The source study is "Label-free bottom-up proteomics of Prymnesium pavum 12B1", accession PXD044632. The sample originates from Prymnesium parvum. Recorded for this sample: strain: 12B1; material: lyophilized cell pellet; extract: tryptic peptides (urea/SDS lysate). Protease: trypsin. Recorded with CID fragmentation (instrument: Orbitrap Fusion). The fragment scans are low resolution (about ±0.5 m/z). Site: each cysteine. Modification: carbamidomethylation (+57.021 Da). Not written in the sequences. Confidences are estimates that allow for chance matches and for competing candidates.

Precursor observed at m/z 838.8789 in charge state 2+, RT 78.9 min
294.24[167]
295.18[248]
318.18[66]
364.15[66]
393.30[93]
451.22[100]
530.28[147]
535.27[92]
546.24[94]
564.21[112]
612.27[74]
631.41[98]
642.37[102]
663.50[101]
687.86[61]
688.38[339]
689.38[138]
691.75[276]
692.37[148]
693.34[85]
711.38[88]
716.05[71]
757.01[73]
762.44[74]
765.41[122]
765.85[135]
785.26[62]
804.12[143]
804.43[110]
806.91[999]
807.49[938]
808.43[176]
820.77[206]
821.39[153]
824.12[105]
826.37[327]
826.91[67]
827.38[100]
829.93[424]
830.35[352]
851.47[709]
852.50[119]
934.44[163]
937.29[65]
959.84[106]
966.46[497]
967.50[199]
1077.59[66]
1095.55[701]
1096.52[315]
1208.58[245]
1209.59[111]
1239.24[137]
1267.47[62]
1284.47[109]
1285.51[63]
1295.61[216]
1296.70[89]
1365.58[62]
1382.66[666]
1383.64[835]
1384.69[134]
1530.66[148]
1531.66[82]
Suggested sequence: FM[Oxidation]SSLEDYGTHVFK
Posterior probability: 99%
Next best: n/a
Bond coverage: 13 of 13; Organism: Prymnesium parvum; Observed mass: 1675.743 Da; Termini: one end was not made by the enzyme; Order taken from the database: none
Peak labels: 294.24: y_2; 295.18: b_2; 364.15: b_3-H2O; 393.30: y_3; 451.22: b_4-H2O; 530.28: y_4; 564.21: b_5-H2O; 631.41: y_5; 688.38: y_6; 689.38: y_6 M+1; 691.75: y_12^2; 711.38: b_6; 765.41: y_13^2; 826.37: b_7; 829.93: prec-H2O^2; 851.47: y_7; 852.50: y_7 M+1; 966.46: y_8; 967.50: y_8 M+1; 1077.59: y_9-H2O; 1095.55: y_9; 1096.52: y_9 M+1; 1208.58: y_10; 1209.59: y_10 M+1; 1267.47: b_11-NH3; 1284.47: b_11; 1285.51: b_11 M+1; 1295.61: y_11; 1296.70: y_11 M+1; 1382.66: y_12; 1383.64: b_12; 1384.69: b_12 M+1; 1530.66: b_13; 1531.66: b_13 M+1